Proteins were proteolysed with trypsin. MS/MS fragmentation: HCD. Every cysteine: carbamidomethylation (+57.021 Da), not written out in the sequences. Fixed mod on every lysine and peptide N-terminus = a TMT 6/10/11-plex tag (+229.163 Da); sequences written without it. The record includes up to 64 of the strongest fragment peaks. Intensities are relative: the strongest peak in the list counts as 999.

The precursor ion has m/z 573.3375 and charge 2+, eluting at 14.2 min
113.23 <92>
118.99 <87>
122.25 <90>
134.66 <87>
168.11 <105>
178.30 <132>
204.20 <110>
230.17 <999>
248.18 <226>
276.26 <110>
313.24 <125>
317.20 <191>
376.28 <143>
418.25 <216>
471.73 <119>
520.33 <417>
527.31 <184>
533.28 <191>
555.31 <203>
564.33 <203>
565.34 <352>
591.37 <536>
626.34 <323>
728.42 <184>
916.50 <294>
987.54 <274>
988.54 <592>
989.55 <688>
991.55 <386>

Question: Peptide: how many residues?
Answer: It has 7 residues.

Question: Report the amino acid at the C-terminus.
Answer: K, that is, lysine.

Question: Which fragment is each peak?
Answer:
tag ion: 230.17
b1: 317.20
y1: 376.28
b2: 418.25
y3: 520.33
a3: 527.31
b3: 555.31
prec-H2O++: 564.33
y4: 591.37
b4: 626.34
y5: 728.42

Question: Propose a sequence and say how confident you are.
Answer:
  STHAGSK (prob. 0.98)

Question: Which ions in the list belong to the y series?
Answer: y1, y3, y4 and y5.

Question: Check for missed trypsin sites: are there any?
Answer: Zero.

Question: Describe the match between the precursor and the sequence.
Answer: Theoretical m/z 573.3376; mass error -0.1 ppm.